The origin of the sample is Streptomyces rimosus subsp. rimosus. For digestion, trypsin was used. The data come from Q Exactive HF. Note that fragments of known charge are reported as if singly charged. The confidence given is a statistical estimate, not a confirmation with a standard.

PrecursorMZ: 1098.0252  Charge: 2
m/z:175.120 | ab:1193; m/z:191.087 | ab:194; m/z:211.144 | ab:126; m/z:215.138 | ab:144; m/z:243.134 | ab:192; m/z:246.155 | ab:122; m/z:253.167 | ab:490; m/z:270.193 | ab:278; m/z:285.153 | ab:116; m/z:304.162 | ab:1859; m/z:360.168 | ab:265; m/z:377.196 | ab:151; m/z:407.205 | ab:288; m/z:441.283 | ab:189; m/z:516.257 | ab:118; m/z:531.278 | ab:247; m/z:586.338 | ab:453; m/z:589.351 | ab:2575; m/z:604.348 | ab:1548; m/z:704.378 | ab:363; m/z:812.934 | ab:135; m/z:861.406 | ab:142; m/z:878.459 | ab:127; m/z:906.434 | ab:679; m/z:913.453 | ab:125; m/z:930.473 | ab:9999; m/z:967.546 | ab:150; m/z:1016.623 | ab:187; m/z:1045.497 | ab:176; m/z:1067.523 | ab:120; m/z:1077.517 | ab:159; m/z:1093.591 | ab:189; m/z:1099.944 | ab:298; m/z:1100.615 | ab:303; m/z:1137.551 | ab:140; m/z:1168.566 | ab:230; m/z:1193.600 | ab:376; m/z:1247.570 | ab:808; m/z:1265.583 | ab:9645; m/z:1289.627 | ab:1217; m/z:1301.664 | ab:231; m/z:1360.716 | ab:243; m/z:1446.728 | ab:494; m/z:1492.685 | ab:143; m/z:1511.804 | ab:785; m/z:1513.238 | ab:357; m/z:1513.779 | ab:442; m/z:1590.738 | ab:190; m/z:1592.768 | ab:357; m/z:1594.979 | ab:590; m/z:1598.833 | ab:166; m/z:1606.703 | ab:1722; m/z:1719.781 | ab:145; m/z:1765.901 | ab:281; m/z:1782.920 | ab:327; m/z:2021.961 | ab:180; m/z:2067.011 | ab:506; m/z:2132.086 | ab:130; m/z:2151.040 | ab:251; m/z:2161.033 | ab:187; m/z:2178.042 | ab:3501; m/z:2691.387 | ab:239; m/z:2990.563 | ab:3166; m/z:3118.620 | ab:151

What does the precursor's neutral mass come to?
Computed: 2194.036 Da. Method: (m/z − 1.00728) × 2.

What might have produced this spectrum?
ELYTGGERPFDPEDLVMAR, very high, 99%

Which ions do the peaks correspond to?
175.120: y_1, 215.138: a_2, 243.134: b_2, 246.155: y_2, 360.168: y_3-NH3, 377.196: y_3, 516.257: internal RPFD, 589.351: y_5, 704.378: y_6, 906.434: b_8, 913.453: y_8-NH3, 930.473: y_8, 1045.497: y_9, 1247.570: b_11-H2O, 1265.583: b_11, 1289.627: y_11, 1606.703: b_14, 1719.781: b_15

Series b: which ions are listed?
b2, b8, b11, b14 and b15.

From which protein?
Uncharacterized protein (SRIMR7_01005, A0ABY3YTB0), residues 19 to 37.